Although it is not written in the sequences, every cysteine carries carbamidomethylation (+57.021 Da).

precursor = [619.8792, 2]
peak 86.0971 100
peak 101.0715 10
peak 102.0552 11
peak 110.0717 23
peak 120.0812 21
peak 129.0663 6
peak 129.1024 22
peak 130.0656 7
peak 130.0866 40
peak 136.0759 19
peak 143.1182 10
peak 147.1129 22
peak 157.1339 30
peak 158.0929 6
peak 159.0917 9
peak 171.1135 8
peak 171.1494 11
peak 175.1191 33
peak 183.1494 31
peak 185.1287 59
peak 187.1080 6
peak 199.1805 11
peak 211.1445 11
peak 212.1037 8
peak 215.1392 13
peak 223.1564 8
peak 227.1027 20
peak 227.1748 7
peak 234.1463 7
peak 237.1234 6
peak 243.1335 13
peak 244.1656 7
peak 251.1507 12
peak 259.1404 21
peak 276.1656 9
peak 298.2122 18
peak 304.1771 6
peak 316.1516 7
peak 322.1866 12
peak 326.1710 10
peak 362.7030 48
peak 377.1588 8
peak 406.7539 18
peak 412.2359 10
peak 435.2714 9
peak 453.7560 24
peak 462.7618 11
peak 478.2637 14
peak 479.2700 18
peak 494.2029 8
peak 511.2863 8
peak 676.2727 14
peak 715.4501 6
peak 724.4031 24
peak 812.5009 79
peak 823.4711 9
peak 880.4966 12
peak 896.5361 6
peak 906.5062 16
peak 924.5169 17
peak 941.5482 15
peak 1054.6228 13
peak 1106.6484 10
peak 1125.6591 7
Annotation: 175.1191 (y1 +R), 715.4501 (y6), 812.5009 (y7 +P), 406.7539 (y7^2), 941.5482 (y8 +E), 1054.6228 (y9 +L), 1125.6591 (y10 +A), 185.1287 (b2 +IA), 298.2122 (b3 +L), 158.0929 (y1-17), 924.5169 (y8-17), 462.7618 (y8-17^2), 157.1339 (a2), 86.0971 (imm L/I), 102.0552 (imm E)
First choice: IALEPNTLIVR [99%]
PTMs: none
Formula: C56H99N15O16
Calculated mass: 1237.7394 Da
Intensity explained: 39%
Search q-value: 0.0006
Source protein: EGF-like domain-containing protein (CELE_F45E4.6, Q94229)
Residues: 31-41
Organism: Caenorhabditis elegans
Precursor neutral mass: 1237.744 Da
Stretches of unproven order: N6-V10

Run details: The study covers Caenorhabditis elegans and Homo sapiens. Protease for the digest: trypsin. Setup: Q Exactive HF, HCD.